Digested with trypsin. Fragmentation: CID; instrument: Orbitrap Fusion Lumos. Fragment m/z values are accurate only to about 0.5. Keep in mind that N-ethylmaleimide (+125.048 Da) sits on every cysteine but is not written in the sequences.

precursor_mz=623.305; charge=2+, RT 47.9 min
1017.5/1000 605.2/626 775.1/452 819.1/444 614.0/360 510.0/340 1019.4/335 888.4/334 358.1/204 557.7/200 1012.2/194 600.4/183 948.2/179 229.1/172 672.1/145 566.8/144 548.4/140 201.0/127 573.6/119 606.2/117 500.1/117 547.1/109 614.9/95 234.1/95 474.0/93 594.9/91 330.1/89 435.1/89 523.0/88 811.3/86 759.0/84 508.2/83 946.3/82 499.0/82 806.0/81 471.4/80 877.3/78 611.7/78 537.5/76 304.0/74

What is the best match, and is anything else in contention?
VEEICEAISK (confidence 0.99)

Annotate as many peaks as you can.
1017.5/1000 [y8+] 605.2/626 [n/a] 775.1/452 [y6+] 819.1/444 [n/a] 614.0/360 [parent-H2O++] 510.0/340 [n/a] 1019.4/335 [n/a] 888.4/334 [y7+] 358.1/204 [b3+] 557.7/200 [n/a] 1012.2/194 [b8+] 600.4/183 [n/a] 948.2/179 [n/a] 229.1/172 [b2+] 672.1/145 [n/a] 566.8/144 [n/a] 548.4/140 [n/a] 201.0/127 [a2+] 573.6/119 [y9++] 606.2/117 [n/a] 500.1/117 [n/a] 547.1/109 [y5+] 614.9/95 [n/a] 234.1/95 [y2+] 474.0/93 [n/a] 594.9/91 [n/a] 330.1/89 [a3+ or y3-NH3+] 435.1/89 [n/a] 523.0/88 [n/a] 811.3/86 [n/a] 759.0/84 [n/a] 508.2/83 [n/a] 946.3/82 [n/a] 499.0/82 [n/a] 806.0/81 [n/a] 471.4/80 [n/a] 877.3/78 [n/a] 611.7/78 [n/a] 537.5/76 [n/a] 304.0/74 [n/a]

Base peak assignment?
You are looking at y8+ at m/z 1017.5, which corresponds to the last 8 residues (EICEAISK), charge 1+.

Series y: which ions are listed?
y2, y5, y6, y7, y8 and y9.

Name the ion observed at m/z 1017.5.
m/z 1017.5 is assigned as y8+, that is, the last 8 residues (EICEAISK), charge 1+.

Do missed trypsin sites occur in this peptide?
The peptide contains none.